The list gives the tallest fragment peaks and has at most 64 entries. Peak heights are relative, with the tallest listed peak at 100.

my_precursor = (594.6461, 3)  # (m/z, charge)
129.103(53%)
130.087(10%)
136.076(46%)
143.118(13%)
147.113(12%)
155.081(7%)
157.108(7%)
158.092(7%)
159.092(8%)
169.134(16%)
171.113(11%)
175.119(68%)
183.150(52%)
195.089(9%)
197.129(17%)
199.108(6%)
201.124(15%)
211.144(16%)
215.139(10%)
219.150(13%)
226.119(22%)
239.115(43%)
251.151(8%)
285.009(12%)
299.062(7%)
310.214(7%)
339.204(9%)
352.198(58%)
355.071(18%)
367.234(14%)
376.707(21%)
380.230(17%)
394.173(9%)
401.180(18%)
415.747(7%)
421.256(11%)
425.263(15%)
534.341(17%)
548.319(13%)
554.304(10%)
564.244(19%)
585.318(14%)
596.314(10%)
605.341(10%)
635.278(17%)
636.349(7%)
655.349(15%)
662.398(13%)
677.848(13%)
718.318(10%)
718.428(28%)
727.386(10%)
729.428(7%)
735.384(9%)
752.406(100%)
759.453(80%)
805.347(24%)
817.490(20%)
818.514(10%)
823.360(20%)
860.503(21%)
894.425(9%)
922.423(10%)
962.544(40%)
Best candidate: REDYATSVTPQLFVR
Conf.: 99%
Chemical formula: C79H124N22O25 | Monoisotopic mass: 1780.9108 Da | Error: +3.2 ppm | Intensity explained: 33% | Bonds covered: 10 of 14 | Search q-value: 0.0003 | Protein's organism: Nitrospira moscoviensis
Matched peaks: Imm-Y at 136.076, y1-H2O at 157.108, y1-NH3 at 158.092, y1 at 175.119, internal PQL at 339.204, y6 2+ at 380.230, b3 at 401.180, y3 at 421.256, y4 at 534.341, b4 at 564.244, b5 at 635.278, y5 at 662.398, b6-H2O at 718.318, y6 at 759.453, b7-H2O at 805.347, b7 at 823.360, y7 at 860.503, b8 at 922.423
Probable co-eluting peptide: THLPVIGVPIPTEHLR (3+), giving b2 at 239.115, b3 at 352.198, y3 at 425.263, b5 at 548.319, y4 at 554.304, y5 at 655.349, b7 at 718.428, y6 at 752.406, b8 at 817.490, y8 at 962.544

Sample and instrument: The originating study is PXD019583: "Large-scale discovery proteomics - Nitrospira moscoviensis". The sample originates from Nitrospira moscoviensis. The proteins were cleaved with trypsin. Mass spectrometer used: Q Exactive.